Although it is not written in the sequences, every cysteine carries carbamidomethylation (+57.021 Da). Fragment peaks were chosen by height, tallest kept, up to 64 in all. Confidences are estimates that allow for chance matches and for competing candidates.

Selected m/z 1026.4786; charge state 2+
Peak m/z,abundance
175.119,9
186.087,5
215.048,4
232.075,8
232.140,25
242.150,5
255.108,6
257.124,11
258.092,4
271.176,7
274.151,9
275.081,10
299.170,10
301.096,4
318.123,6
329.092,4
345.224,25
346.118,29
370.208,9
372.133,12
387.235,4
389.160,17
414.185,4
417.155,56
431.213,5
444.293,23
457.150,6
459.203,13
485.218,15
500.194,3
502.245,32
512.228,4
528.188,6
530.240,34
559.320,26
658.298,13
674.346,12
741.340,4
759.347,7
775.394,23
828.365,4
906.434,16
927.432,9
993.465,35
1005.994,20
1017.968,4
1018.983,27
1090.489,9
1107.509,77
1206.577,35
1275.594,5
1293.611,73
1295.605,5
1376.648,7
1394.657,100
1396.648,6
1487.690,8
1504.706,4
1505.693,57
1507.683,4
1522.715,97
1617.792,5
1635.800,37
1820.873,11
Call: ACGGAIQTSVNSMTDDVLGR
Match probability: 99%
Modified residues: only the fixed ones
Calculated monoisotopic mass: 2050.9412 Da
Precursor error: +0.7 ppm
Share of listed intensity explained: 84%
Backbone bonds with an ion: 17 of 19
Order not fixed by the main ion series: A1-C2
Ions assigned: 175.12 = y1, 186.09 = int. GGA, 232.08 = b2, 232.14 = y2, 242.15 = int. IQ, 275.08 = int. CGG, 299.17 = int. GGAI, 318.12 = a4, 345.22 = y3, 346.12 = b4, 370.21 = int. GAIQ, 389.16 = a5, 417.16 = b5, 444.29 = y4, 502.25 = a6, 512.23 = b6-H2O, 530.24 = b6, 559.32 = y5, 658.30 = b7, 674.35 = y6, 741.34 = b8-H2O, 759.35 = b8, 775.39 = y7, 828.37 = b9-H2O, 906.43 = y8, 927.43 = b10-H2O, 993.47 = y9, 1017.97 = parent-NH3^2+, 1090.49 = y10-NH3, 1107.51 = y10, 1206.58 = y11, 1275.59 = y12-H2O, 1293.61 = y12, 1376.65 = y13-H2O, 1394.66 = y13, 1504.71 = y14-H2O, 1505.69 = y14-NH3, 1522.72 = y14, 1617.79 = y15-H2O, 1635.80 = y15, 1820.87 = y18

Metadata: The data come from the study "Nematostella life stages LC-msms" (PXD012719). The sample comes from Nematostella vectensis. Proteins were digested with trypsin. Mass spectrometer used: Q Exactive. Where isotope peaks gave a fragment's charge, it was converted to its singly charged m/z.